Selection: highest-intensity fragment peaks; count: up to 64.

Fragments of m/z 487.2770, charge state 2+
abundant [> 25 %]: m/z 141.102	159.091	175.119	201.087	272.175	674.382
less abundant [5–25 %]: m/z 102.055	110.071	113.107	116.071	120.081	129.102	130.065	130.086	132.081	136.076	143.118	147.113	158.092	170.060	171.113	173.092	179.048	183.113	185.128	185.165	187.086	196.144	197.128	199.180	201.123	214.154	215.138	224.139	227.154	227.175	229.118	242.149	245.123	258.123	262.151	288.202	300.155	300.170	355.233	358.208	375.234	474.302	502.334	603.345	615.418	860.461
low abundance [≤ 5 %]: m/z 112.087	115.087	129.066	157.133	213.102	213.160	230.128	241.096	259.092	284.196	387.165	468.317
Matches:
1. IWAEVLSR (99%)
Mods: none
Monoisotopic mass: 972.5393 Da
Mass error: +0.2 ppm
Explained intensity: 43%
Bond coverage: 7 of 7
Source protein: Fatty acid synthase (Bm2014, A0A4E9F532)
Residues the ladder does not order: none
Ions assigned: y6 = 674.382; imm(W) = 159.091; y1 = 175.119; a2 = 272.175; y4 = 474.302; y7 = 860.461; y5 = 603.345; b2 = 300.170; int. AEV = 300.155; y1-NH3 = 158.092; y2-NH3 = 245.123; imm(E) = 102.055; y3 = 375.234; y3-NH3 = 358.208; y2 = 262.151; imm(R-NH3) = 112.087; int. WAE = 387.165

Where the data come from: The material is from Brugia malayi. The study maps N-linked glycosylation sites across the proteome of the filarial parasite Brugia malayi at three host stages: adult female worms, adult male worms and microfilariae. Tryptic peptides were deglycosylated with PNGase F in 18O water, either without enrichment (total) or after Fbs1-GYR enrichment of N-glycopeptides. Each stage sample was a pooled lysate analysed in technical triplicate. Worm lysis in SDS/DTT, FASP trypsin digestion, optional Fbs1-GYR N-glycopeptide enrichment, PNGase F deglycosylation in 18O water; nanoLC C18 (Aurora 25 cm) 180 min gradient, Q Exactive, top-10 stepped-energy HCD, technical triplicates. Conditions of this sample: material: microfilariae; time: microfilariae; treatment: PNGase F deglycosylation in 18O water; extract: total tryptic peptides (no enrichment). The protein sample was treated with trypsin for digestion. The spectra come from Q Exactive, and fragmentation was by HCD.